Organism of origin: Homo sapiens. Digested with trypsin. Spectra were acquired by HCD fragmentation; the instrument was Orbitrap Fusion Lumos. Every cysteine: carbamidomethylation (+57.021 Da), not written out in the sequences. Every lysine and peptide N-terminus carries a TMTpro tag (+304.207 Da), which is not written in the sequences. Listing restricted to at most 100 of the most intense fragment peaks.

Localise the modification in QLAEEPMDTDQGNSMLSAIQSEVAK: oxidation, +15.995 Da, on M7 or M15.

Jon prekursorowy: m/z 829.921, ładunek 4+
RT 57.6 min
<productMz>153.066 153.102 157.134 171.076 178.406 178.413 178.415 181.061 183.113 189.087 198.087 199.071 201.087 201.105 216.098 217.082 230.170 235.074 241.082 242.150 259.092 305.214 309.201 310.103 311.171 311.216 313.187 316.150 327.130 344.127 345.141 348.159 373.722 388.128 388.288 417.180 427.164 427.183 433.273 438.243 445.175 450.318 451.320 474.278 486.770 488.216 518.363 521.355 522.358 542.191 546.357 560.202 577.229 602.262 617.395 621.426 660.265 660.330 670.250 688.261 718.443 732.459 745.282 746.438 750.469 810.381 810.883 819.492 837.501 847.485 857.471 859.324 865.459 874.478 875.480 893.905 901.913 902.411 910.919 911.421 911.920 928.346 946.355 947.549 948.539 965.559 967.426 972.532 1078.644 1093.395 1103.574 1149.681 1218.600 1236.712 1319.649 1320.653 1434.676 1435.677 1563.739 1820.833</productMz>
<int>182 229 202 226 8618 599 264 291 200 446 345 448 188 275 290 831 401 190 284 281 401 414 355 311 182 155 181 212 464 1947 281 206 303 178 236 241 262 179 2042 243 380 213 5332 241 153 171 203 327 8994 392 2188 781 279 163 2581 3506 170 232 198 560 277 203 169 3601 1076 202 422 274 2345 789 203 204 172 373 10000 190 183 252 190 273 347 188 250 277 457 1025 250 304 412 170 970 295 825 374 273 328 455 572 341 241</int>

The ions b7 at 1103.574, b8 at 1218.600 and b10 at 1434.676 fit M15 and not M7. M15 bears the modification, and the peptide is QLAEEPMDTDQGNSM[Oxidation]LSAIQSEVAK.

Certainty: secure, 99%
Identified fragments: internal DT-CO = 189.087, internal QS-H2O = 198.087, internal DT-H2O = 199.071, internal AE = 201.087, internal QS = 216.098, internal DT = 217.082, internal SM[Oxidation] = 235.074, internal EE-H2O = 241.082, internal IQ = 242.150, internal EE = 259.092, cleaved tag = 305.214, y3 2+ = 311.216, internal AIQ = 313.187, internal SEV = 316.150, internal TDQ-H2O = 327.130, internal PMD = 344.127, internal TDQ = 345.141, internal SM[Oxidation]L = 348.159, internal AEEP = 427.183, b1 = 433.273, internal PMDT = 445.175, y1 = 451.320, y6-H2O 2+ = 474.278, a2 = 518.363, y2 = 522.358, b2 = 546.357, internal PMDTD = 560.202, b3 = 617.395, y3 = 621.426, internal PMDTDQ = 688.261, a4 = 718.443, y4-H2O = 732.459, b4 = 746.438, y4 = 750.469, y5-H2O = 819.492, y5 = 837.501, a5 = 847.485, b5-H2O = 857.471, b5 = 875.480, y6-H2O = 947.549, y6-NH3 = 948.539, y6 = 965.559, b6 = 972.532, y7 = 1078.644, b7 = 1103.574, y8 = 1149.681, b8 = 1218.600, y9 = 1236.712, b9 = 1319.649, b9 13C = 1320.653, b10 = 1434.676, b10 13C = 1435.677, b14 = 1820.833